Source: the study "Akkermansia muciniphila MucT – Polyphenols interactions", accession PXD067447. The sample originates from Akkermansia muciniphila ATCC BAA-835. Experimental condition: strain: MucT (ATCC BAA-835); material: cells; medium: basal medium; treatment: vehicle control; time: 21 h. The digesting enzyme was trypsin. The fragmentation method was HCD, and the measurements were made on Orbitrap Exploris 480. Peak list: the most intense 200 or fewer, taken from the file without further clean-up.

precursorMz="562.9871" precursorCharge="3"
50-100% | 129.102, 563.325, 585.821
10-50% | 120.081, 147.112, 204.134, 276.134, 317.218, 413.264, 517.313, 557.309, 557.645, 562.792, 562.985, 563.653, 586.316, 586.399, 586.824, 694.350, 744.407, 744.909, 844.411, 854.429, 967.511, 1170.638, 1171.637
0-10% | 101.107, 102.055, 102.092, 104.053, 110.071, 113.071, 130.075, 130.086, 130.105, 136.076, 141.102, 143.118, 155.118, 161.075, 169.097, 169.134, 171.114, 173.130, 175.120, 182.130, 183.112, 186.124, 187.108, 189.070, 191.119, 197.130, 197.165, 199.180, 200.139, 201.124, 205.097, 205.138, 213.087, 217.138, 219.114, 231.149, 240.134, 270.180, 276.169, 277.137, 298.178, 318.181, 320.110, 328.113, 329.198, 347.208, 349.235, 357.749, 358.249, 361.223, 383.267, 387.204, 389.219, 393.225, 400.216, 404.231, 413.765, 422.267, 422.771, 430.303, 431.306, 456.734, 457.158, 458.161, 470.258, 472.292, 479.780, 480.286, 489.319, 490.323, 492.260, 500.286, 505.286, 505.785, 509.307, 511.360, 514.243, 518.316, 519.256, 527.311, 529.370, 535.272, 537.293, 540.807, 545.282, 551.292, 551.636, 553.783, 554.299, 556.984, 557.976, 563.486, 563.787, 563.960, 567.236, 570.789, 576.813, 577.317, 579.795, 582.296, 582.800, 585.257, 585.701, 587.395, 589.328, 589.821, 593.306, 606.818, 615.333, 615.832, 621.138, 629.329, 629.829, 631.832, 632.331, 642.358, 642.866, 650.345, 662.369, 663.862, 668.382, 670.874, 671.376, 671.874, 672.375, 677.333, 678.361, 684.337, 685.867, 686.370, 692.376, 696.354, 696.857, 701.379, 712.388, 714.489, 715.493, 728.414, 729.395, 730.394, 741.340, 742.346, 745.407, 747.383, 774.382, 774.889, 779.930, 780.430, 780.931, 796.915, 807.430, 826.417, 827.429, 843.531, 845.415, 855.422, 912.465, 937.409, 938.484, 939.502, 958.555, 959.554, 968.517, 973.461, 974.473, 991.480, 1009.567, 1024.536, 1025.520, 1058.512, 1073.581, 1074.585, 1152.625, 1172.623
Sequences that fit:
- KAFGLPDDEKGVLIGK (99%)
Chemical formula: C77H127N19O23
Share of listed intensity explained: 69%
Cleavages seen: 15 of 15
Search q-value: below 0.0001
Protein match: 2-alkenal reductase (Amuc_0669, B2UPX1)
Residues: 270-285
Stretches of unproven order: none
Annotated peaks:
129.102 y1-H2O
585.821 y11 2+
563.325 prec 3+ isotope
204.134 y2
1170.638 y11
562.985 prec 3+
517.313 b5
1171.637 y11 isotope
276.134 internal AFG
586.399 y6
557.645 prec-NH3 3+ isotope
147.112 y1
413.264 y8-H2O 2+
744.407 y14 2+
844.411 b8
744.909 y14 2+ isotope
317.218 y3
557.309 prec-NH3 3+
120.081 imm F
779.930 y15 2+
186.124 y2-H2O
479.780 y9 2+
780.430 y15 2+ isotope
422.267 y8 2+
430.303 y4
973.461 b9
671.874 y13 2+ 2nd isotope
357.749 y7 2+
130.086 y1-NH3
714.489 y7
518.316 b5 isotope
328.113 internal PDD
729.395 b7
489.319 a5
329.198 b3-H2O
670.874 y13 2+
845.415 b8 isotope
200.139 b2
130.105 y1-H2O isotope
671.376 y13 2+ isotope
270.180 internal GVL
101.107 a1
183.112 b2-NH3
1073.581 y10
642.358 y12 2+
219.114 internal AF
629.329 b12 2+
143.118 internal GL-CO
557.976 prec-NH3 3+ 2nd isotope
347.208 b3
958.555 y9
843.531 y8
672.375 y13 2+ 3rd isotope
102.055 imm E
205.097 internal FG
457.158 internal PDDE
413.765 y8-H2O 2+ isotope
389.219 internal AFGL
780.931 y15 2+ 2nd isotope
500.286 b5-NH3
213.087 internal PD
745.407 y14 2+ 2nd isotope
191.119 internal AF-CO
715.493 y7 isotope
277.137 internal AFG isotope
480.286 y9 2+ isotope
182.130 b2-H2O
629.829 b12 2+ isotope
685.867 b13 2+
187.108 y2-NH3
556.984 prec-H2O 3+
576.813 y11-H2O 2+
1152.625 y11-H2O
730.394 b7 isotope
686.370 b13 2+ isotope
422.771 y8 2+ isotope
387.204 b4-NH3
383.267 internal GVLI
579.795 b11 2+
490.323 a5 isotope
529.370 y5
318.181 internal FGL
826.417 b8-H2O
358.249 y7 2+ isotope
662.369 y13-NH3 2+
171.114 internal GL
349.235 y7-NH3 2+
577.317 y11-H2O 2+ isotope
431.306 y4 isotope
205.138 y2 isotope
537.293 y10 2+
404.231 b4
1074.585 y10 isotope
570.789 b11-H2O 2+
959.554 y9 isotope
458.161 internal PDDE isotope
Looks chimeric with: GMMLTTYPGR (2+), giving y1 175.120, b2 189.070, b3 320.110, y4 492.260, y5 593.306, y6 694.350, y7 807.430